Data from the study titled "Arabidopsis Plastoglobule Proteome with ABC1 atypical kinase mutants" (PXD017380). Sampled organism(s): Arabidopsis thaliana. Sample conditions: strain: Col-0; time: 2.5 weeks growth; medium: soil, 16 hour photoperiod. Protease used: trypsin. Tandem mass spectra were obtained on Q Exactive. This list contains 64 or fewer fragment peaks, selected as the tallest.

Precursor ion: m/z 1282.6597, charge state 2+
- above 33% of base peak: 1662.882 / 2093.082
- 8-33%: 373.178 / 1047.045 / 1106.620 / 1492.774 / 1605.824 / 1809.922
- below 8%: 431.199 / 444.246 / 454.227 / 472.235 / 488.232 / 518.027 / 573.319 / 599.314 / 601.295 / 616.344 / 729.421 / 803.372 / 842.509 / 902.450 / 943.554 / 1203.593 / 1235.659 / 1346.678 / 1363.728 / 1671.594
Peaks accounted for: {"616.344": "y5", "729.421": "y6 +L", "842.509": "y7 +L", "943.554": "y8 +T", "1106.620": "y9 +Y", "1235.659": "y10 +E", "1363.728": "y11 +Q", "1492.774": "y12 +E", "1605.824": "y13 +I", "1662.882": "y14 +G", "1809.922": "y15 +F", "2093.082": "y17 +PW", "1047.045": "y17(2+)", "373.178": "b4", "472.235": "b5 +V", "902.450": "b8 +PWF", "599.314": "y5-17", "1346.678": "y11-17", "454.227": "b5-18", "444.246": "a5", "488.232": "internal PWFG"}
Top hit: VSGEVPWFGIEQEYTLLQQNVK
Probability: 0.99
Other contenders: none in contention
Modified residues: none; Elemental formula: C118H178N28O36; Intensity explained: 94%; Bonds covered: 13 of 21; Observed mass: 2563.305 Da